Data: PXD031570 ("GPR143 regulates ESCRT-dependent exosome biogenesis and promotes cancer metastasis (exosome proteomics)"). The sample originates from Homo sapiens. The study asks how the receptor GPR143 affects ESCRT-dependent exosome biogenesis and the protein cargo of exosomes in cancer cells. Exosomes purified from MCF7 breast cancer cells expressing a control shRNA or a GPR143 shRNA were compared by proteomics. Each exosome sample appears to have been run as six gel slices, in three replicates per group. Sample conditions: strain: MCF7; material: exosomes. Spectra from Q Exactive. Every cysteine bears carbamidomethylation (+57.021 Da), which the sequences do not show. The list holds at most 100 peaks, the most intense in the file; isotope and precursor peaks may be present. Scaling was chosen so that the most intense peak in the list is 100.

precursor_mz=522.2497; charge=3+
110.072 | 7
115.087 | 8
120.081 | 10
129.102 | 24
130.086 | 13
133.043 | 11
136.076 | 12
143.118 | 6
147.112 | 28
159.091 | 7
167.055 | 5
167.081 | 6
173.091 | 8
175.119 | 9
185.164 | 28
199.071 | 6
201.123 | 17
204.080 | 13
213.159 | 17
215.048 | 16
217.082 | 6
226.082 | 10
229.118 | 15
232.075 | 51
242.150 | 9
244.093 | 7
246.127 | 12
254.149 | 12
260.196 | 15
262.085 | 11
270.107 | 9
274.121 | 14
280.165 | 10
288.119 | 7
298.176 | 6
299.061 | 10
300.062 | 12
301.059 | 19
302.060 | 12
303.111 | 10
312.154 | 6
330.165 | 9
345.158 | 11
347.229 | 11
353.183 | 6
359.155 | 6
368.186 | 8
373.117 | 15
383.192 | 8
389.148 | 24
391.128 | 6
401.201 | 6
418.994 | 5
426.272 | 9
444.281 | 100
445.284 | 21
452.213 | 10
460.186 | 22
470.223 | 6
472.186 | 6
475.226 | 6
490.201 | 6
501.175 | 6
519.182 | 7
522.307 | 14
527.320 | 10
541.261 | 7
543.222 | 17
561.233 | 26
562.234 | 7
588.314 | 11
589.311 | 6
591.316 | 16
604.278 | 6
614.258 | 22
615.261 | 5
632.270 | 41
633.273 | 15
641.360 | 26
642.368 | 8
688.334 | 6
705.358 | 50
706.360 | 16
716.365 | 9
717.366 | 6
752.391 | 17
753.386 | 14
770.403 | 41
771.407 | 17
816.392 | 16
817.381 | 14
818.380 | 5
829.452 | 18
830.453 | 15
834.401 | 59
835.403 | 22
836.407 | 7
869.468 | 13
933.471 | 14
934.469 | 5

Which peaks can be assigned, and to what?
147.11 → y_1
260.20 → y_2
347.23 → y_3
444.28 → y_4
591.32 → y_5
705.36 → y_6
353.18 → y_6++
834.40 → y_7
933.47 → y_8
232.08 → b_2
345.16 → b_3
460.19 → b_4
561.23 → b_5
632.27 → b_6
129.10 → y_1-H2O
130.09 → y_1-NH3
426.27 → y_4-H2O
527.32 → y_5-CH4SO
641.36 → y_6-CH4SO
688.33 → y_6-NH3
770.40 → y_7-CH4SO
816.39 → y_7-H2O
817.38 → y_7-NH3
869.47 → y_8-CH4SO
543.22 → b_5-H2O
614.26 → b_6-H2O
204.08 → a_2
604.28 → a_6
173.09 → int(TA)
199.07 → int(DT-H2O)
201.12 → int(SL)
217.08 → int(DT)
226.08 → int(EN-H2O)
229.12 → int(LD)
244.09 → int(EN)
246.13 → int(CL-CO)
262.09 → int(NM[Oxidation])
270.11 → int(DTA-H2O)
274.12 → int(CL)
280.17 → int(PSL-H2O)
288.12 → int(DTA)
298.18 → int(PSL)
312.15 → int(LDT-H2O)
330.17 → int(LDT)
373.12 → int(ENM[Oxidation]-H2O)
389.15 → int(CLD)
391.13 → int(ENM[Oxidation])
401.20 → int(LDTA)
490.20 → int(CLDT)
133.04 → immonium C(cam)
445.28 → y_4 iso1
562.23 → b_5 iso1
615.26 → b_6-H2O iso1
633.27 → b_6 iso1
642.37 → y_6-CH4SO iso1
706.36 → y_6 iso1
771.41 → y_7-CH4SO iso1
818.38 → y_7-NH3 iso1
835.40 → y_7 iso1
836.41 → y_7 iso2
934.47 → y_8 iso1

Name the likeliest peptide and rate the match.
ACLDTAVENM[Oxidation]PSLK (confidence 99%)

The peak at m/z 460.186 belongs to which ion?
The peak at m/z 460.186 is b_4: the first 4 residues (ACLD), charge 1+.

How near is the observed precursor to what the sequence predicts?
The error is 0.0 ppm relative to the theoretical m/z of 522.2497.